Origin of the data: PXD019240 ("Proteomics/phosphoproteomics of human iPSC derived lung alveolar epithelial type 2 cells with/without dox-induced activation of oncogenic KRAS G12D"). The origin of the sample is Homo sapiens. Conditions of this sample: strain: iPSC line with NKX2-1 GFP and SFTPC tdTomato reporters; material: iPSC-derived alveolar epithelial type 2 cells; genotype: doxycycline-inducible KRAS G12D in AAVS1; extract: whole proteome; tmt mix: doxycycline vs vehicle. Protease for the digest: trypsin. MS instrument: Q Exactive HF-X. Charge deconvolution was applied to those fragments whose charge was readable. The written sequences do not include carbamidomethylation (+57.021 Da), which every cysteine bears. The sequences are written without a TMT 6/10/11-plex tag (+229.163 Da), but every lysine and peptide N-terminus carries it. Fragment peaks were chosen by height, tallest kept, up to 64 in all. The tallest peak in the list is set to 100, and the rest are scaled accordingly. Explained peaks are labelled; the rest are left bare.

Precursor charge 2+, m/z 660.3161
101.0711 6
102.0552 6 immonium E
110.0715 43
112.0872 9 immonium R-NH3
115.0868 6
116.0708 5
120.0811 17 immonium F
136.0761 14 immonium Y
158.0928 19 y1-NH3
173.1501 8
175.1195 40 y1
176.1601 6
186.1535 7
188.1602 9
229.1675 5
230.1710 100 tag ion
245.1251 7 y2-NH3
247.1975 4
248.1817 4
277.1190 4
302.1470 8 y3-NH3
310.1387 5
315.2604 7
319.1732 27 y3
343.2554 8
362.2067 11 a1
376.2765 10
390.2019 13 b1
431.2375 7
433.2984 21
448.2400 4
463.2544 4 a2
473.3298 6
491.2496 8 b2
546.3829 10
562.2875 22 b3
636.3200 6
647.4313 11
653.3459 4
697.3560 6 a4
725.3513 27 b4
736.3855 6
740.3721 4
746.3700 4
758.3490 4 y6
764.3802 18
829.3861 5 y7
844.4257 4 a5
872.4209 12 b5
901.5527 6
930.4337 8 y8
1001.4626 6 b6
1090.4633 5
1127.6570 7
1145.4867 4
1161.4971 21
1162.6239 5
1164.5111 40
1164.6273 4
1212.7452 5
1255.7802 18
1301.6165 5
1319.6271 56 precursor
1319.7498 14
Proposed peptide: CTAYFEGSR
Conf.: 99%
Competing matches: nothing close
Elemental formula: C54[13C]4H87N14[15N]O18S | Theoretical neutral mass: 1318.6179 Da | Bonds covered: 7 of 8 | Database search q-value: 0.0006 | From protein: Prolow-density lipoprotein receptor-related protein 1 (LRP1, Q07954) | Protein positions: 4330-4338 | Protein's organism: Homo sapiens